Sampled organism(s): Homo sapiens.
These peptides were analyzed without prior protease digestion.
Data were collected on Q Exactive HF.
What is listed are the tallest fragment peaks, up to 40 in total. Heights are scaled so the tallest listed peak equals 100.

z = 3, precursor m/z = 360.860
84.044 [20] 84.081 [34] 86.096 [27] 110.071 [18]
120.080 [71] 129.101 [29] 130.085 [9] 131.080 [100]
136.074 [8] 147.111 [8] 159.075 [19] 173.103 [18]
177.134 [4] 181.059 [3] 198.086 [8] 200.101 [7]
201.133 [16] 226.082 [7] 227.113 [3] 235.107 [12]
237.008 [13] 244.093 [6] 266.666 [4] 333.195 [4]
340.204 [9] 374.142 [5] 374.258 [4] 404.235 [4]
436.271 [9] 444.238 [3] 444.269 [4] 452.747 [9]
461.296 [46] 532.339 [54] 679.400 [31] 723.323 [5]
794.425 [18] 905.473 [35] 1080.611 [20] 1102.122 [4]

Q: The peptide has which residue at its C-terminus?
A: Lysine, K.

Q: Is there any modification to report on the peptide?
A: No, none to report.

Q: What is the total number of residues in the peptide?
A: Peptide length = 10 residues.

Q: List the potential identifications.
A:
1. SAQDFASRAK (confidence 0.99)

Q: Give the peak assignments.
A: {"84.044": "Imm-Q-NH3", "84.081": "Imm-K-NH3", "120.080": "Imm-F", "129.101": "y1-H2O", "130.085": "y1-NH3", "131.080": "a2", "147.111": "y1", "159.075": "b2", "201.133": "y2-NH3", "244.093": "int. QD", "266.666": "y5(2+)", "340.204": "y6(2+)", "374.258": "y3", "444.269": "y4-NH3", "452.747": "y8-H2O(2+)", "461.296": "y4", "532.339": "y5", "679.400": "y6", "794.425": "y7", "905.473": "y8-NH3"}